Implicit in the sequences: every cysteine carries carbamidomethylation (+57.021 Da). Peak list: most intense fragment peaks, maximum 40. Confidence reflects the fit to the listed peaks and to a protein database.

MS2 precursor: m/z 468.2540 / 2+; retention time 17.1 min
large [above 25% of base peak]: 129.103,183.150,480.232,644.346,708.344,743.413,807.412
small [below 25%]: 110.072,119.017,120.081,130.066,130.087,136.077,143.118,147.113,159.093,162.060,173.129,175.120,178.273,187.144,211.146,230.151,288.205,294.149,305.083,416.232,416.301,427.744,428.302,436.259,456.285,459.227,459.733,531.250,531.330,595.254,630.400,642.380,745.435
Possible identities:
1. KVIDWM(+15.99)K | almost certain, 99%
Mods: oxidation on M6 | Elemental formula: C43H70N10O11S | Precursor mass error: -1.3 ppm | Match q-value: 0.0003 | Source protein: 3'-5' exoribonuclease 1 (ERI1, Q8IV48) | Location: 209-215 | Species: Homo sapiens | Measured neutral mass: 934.493 Da
What each peak is: {"147.113": "y1", "294.149": "y2", "480.232": "y3", "595.254": "y4", "708.344": "y5", "807.412": "y6", "456.285": "b4", "129.103": "y1-H2O", "130.087": "y1-NH3", "230.151": "y2-CH4SO", "416.232": "y3-CH4SO", "644.346": "y5-CH4SO", "743.413": "y6-CH4SO", "211.146": "b2-NH3", "436.259": "precursor-CH4SO++", "159.093": "imm(W)"}

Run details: Species: Homo sapiens. Sample conditions: strain: RPMI8226; material: myeloma cell line immunoprecipitate; genotype: transfected with HA-EZH2 plasmid; treatment: anti-HA immunoprecipitation (bait HA-EZH2); extract: anti-HA immunoprecipitate, SDS-PAGE gel band, trypsin digest. Digest: trypsin. These are HCD spectra acquired on LTQ Orbitrap.